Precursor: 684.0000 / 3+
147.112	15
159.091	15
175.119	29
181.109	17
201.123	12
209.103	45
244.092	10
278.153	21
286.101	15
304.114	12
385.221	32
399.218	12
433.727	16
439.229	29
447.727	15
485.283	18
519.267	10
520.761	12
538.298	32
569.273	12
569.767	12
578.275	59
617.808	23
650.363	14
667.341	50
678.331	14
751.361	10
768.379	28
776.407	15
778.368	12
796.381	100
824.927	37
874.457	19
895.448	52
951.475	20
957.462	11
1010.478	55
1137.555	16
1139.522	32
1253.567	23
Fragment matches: 175.119 y1+ | 439.229 y3+ | 538.298 y4+ | 667.341 y5+ | 796.381 y6+ | 895.448 y7+ | 1010.478 y8+ | 1139.522 y9+ | 1253.567 y10+ | 209.103 b2+ | 650.363 b6+ | 399.218 b7++ | 520.761 b9++ | 578.275 b10++ | 778.368 y6-H2O+ | 519.267 b5-H2O+ | 447.727 b8-NH3++ | 569.273 b10-H2O++ | 569.767 b10-NH3++ | 181.109 a2+ | 678.331 parent-NH3+++ | 201.123 VT internal | 244.092 NE internal
Sequence: HAAKELFNEDVEEVTYR (0.99)
PTMs: none
Chemical formula: C90H136N24O31
Calculated mass: 2048.9803 Da
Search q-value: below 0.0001
From protein: Nuclear prelamin A recognition factor (NARF, Q9UHQ1)
Protein positions: 305-321
Residues whose order the peaks leave open: H1-A2, A3-L6, T15-Y16

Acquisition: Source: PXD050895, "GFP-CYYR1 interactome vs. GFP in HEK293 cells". The sample was prepared from Homo sapiens. Sample conditions: strain: HEK293; material: cell lysate; extract: GFP-Trap affinity pull-down. Protease used: trypsin. Run on Q Exactive HF-X, fragmented with HCD.